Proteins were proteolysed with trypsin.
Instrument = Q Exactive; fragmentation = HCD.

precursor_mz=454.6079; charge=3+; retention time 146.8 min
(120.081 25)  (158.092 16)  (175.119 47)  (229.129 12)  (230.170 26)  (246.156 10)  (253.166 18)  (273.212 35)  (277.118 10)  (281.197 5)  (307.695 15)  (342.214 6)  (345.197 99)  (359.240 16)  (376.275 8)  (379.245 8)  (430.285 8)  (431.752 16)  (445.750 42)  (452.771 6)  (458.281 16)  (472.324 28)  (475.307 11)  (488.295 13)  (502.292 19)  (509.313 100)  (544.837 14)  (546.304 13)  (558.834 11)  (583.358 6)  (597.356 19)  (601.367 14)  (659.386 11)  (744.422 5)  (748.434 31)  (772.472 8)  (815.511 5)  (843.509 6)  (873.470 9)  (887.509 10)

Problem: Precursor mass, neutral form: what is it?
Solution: 1360.802 Da, found by subtracting 1.00728 from the m/z and multiplying the difference by 3.

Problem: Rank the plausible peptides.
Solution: [TMT6plex]-DIRFELLAR, high

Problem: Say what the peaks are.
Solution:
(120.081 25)[imm F]  (158.092 16)[y1-17]  (175.119 47)[y1]  (229.129 12)[y2-17]  (230.170 26)[whole tag]  (246.156 10)[y2]  (253.166 18)[?]  (273.212 35)[?]  (277.118 10)[internal FE]  (281.197 5)[?]  (307.695 15)[b3^2]  (342.214 6)[y3-17]  (345.197 99)[b1]  (359.240 16)[y3]  (376.275 8)[?]  (379.245 8)[?]  (430.285 8)[a2]  (431.752 16)[?]  (445.750 42)[b5^2]  (452.771 6)[y7^2]  (458.281 16)[b2]  (472.324 28)[y4]  (475.307 11)[?]  (488.295 13)[?]  (502.292 19)[b6^2]  (509.313 100)[y8^2]  (544.837 14)[?]  (546.304 13)[internal IRFE]  (558.834 11)[b7^2]  (583.358 6)[y5-18]  (597.356 19)[b3-17]  (601.367 14)[y5]  (659.386 11)[?]  (744.422 5)[b4-17]  (748.434 31)[y6]  (772.472 8)[?]  (815.511 5)[?]  (843.509 6)[?]  (873.470 9)[b5-17]  (887.509 10)[y7-17]

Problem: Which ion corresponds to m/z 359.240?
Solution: For m/z 359.240, the assignment is y3: the last 3 residues (LAR), charge 1+.